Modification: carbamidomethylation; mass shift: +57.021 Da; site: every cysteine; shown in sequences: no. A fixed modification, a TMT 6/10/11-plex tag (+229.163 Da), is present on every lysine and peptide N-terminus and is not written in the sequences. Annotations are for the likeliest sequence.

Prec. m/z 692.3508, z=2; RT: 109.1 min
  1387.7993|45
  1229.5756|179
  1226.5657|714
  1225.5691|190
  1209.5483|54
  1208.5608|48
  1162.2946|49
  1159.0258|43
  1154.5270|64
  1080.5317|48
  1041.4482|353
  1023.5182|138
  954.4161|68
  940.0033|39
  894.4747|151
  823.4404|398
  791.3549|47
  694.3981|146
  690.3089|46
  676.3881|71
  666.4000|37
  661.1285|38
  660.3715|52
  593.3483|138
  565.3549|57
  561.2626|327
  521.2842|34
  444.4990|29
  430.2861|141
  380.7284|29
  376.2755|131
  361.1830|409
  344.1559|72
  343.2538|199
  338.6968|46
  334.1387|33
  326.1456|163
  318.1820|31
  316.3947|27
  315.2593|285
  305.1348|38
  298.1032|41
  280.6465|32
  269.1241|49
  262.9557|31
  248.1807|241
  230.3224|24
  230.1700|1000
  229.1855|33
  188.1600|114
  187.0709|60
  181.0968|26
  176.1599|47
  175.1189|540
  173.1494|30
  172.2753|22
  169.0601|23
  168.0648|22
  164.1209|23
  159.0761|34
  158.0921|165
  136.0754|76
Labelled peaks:
  230.1700 cleaved tag
  175.1189 y1
  361.1830 y3
  823.4404 b5
  1041.4482 y9
  561.2626 y5
  315.2593 a1
  343.2538 b1
  158.0921 y1-NH3
  894.4747 b6
  694.3981 b4
  430.2861 b2
  1023.5182 b7
  593.3483 b3
  136.0754 immonium Y
  344.1559 y3-NH3
  676.3881 b4-H2O
  954.4161 y8
  187.0709 int EG
  565.3549 a3
  1080.5317 b8
  791.3549 y7
  690.3089 y6
  666.4000 a4
  159.0761 int EG-CO
  169.0601 int EG-H2O
Leading candidate: LSYTEAEGER
Probability: 0.99
Explained intensity: 64% | Bond coverage: 9 of 9 | Protein: Protein cordon-bleu (COBL, O75128) | Location: 1141-1150 | Protein's organism: Homo sapiens | Precursor neutral mass: 1382.687 Da

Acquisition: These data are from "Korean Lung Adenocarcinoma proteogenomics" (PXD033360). The biological material was derived from Homo sapiens. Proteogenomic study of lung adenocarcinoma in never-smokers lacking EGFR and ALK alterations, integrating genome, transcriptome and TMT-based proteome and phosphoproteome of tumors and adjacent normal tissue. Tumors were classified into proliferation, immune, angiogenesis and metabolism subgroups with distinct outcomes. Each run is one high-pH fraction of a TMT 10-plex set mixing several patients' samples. The sample: material: lung tissue; clinical group: never-smoker lung adenocarcinoma without EGFR or ALK alteration; extract: tryptic peptides, high-pH reversed-phase fraction, global proteome; fraction: 24. Proteins were cut into peptides with trypsin. Run on Q Exactive, fragmented with HCD.